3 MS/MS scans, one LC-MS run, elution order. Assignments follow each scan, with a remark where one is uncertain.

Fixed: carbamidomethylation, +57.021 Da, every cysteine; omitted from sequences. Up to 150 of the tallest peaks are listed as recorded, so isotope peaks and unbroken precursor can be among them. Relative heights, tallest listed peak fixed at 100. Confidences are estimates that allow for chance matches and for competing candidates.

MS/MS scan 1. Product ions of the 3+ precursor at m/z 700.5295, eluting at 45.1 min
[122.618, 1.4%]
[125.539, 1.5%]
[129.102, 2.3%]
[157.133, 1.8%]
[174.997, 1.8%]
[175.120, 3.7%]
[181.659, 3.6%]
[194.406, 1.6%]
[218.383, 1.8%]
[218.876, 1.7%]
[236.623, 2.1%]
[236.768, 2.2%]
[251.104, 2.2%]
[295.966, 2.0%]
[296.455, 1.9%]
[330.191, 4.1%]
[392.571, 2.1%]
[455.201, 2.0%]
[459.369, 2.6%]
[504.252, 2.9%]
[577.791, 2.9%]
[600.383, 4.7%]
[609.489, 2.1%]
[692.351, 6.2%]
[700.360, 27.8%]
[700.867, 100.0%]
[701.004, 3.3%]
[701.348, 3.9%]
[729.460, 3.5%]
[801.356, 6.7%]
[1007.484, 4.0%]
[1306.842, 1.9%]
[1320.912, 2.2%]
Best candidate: unknown

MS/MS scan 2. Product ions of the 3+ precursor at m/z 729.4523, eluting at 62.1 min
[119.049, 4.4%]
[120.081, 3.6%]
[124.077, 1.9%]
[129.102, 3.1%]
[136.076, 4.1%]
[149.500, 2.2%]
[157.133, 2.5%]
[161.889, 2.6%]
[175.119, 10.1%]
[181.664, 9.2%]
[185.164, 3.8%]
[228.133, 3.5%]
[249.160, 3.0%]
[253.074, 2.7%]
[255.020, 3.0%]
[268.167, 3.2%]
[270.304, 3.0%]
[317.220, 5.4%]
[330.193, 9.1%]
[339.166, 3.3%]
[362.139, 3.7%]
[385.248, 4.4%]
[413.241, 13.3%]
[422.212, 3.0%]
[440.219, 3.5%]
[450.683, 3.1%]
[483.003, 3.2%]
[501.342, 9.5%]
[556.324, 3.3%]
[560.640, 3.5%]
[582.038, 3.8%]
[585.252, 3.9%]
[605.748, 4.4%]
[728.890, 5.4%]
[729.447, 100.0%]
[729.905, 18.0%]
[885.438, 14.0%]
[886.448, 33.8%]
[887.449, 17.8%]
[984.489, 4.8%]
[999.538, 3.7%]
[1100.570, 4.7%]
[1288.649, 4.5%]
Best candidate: no confident match

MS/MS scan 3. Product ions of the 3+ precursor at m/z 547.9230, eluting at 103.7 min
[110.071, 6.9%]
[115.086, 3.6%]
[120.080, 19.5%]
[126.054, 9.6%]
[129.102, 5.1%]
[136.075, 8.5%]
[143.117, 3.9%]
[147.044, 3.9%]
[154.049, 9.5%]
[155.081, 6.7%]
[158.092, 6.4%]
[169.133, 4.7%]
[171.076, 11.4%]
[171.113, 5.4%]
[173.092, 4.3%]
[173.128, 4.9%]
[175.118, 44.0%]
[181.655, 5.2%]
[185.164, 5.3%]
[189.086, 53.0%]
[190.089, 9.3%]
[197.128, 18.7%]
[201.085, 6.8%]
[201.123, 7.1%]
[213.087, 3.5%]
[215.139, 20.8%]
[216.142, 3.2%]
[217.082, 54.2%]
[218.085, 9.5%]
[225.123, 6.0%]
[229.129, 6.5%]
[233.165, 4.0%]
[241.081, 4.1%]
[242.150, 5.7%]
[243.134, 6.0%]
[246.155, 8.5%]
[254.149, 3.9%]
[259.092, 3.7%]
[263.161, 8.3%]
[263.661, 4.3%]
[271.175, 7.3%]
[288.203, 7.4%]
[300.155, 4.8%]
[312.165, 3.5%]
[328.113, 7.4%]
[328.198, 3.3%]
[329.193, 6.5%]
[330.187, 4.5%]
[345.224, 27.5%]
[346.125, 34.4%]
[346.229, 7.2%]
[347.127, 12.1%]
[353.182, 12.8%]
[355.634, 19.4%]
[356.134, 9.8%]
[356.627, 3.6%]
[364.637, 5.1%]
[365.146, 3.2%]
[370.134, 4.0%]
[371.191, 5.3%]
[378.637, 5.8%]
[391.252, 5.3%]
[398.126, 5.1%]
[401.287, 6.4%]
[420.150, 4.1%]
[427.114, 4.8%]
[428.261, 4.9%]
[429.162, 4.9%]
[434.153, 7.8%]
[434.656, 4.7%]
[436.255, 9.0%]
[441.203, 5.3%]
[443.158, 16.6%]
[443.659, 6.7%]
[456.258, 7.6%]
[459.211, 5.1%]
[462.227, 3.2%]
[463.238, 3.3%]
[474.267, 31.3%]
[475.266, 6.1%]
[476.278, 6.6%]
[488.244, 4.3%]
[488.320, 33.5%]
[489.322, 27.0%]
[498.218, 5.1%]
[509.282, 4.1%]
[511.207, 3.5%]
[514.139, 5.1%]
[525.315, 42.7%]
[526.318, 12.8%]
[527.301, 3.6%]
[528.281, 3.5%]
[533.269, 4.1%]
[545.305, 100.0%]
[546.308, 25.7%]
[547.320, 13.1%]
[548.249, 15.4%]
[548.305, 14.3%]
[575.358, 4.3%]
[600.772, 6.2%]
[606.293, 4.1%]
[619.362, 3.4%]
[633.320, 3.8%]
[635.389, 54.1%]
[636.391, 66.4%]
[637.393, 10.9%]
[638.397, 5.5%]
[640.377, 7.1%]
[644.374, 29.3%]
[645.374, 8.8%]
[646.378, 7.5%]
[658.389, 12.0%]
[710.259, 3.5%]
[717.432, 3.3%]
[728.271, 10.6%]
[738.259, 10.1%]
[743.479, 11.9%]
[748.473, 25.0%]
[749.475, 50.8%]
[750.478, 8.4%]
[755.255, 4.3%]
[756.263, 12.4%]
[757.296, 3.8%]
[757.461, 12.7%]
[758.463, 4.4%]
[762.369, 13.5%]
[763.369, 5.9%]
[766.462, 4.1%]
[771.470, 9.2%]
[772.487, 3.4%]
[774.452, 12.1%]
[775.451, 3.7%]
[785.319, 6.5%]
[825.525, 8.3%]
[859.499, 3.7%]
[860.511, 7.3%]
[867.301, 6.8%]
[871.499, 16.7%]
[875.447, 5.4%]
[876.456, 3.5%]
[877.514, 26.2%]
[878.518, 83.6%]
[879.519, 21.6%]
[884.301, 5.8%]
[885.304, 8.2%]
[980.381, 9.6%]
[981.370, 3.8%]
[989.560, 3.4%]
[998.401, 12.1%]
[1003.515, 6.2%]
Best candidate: unidentified
Part of the spectrum fits: SEELFSLLR, 2+, precursor 547.30. Ions: 175.12 y(1)+, 217.08 b(2)+, 288.20 y(2)+, 346.13 b(3)+, 401.29 y(3)+, 459.21 b(4)+, 488.32 y(4)+, 635.39 y(5)+, 748.47 y(6)+, 877.51 y(7)+

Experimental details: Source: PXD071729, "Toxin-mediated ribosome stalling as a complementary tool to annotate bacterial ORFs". This one is from Mycobacterium tuberculosis H37Rv. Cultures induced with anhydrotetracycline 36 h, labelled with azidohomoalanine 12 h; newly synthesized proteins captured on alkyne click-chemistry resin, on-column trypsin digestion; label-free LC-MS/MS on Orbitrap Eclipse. Proteins were proteolysed with trypsin. Spectra were acquired on Orbitrap Eclipse.